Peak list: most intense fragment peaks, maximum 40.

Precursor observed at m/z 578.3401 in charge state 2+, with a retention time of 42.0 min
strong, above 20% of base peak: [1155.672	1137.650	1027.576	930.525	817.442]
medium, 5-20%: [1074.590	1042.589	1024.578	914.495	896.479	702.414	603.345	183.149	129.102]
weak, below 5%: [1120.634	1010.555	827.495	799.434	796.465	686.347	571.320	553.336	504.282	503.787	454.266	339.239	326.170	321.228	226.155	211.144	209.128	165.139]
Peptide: KPIDVSRLDL [99%]
Theoretical neutral mass: 1154.6659 Da
Precursor error: -0.2 ppm
Backbone bonds with an ion: 7 of 9
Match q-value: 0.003
Protein match: Aminoacyl tRNA synthase complex-interacting multifunctional protein 1 (AIMP1, Q12904)
Protein's organism: Homo sapiens
Measured neutral mass: 1154.666 Da
Order taken from the database: S6-R7, L8-D9
Annotation:
int(PI-CO) 183.149
b2-NH3 209.128
int(PI) 211.144
b2 226.155
b3-H2O 321.228
int(PID) 326.170
b3 339.239
b4 454.266
b9-H2O++ 503.787
b9-NH3++ 504.282
b5 553.336
y5 603.345
y6 702.414
b7 796.465
y7-H2O 799.434
y7 817.442
y8 930.525
y9-NH3 1010.555
b9 1024.578
y9 1027.576
parent 1155.672

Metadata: organism=Homo sapiens. The sample: strain: C1R.B*07:02; material: B-lymphoblastoid cells; genotype: transfected with HLA-B*07:02; treatment: uninfected; extract: HLA class I peptides immunopurified with W6/32 antibody; fraction: pool 9. Digestion enzyme: none used. Analysis was carried out on Q Exactive.